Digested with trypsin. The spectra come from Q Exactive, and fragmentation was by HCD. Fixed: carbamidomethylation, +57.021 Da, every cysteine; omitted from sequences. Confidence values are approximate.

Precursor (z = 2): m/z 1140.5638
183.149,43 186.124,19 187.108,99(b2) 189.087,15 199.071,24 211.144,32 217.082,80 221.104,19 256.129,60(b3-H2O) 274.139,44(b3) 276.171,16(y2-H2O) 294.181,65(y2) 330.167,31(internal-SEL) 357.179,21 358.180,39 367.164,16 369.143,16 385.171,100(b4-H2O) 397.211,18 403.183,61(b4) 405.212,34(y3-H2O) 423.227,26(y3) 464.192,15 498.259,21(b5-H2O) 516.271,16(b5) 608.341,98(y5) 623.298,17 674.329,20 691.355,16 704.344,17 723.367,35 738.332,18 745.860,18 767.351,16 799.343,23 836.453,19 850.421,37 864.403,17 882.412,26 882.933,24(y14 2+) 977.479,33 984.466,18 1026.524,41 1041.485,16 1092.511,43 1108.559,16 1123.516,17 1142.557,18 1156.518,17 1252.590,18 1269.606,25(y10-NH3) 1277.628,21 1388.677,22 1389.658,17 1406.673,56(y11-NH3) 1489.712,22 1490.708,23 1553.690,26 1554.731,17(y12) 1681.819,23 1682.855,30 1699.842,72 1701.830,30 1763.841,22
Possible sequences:
1) SVSELPIMHQDWLNGKEFK plus a sodium ion in place of a proton (+21.982 Da), site not determined (prob. 0.40)
2) another sequence or form (prob. 0.60)
Neutral mass: 2279.113 Da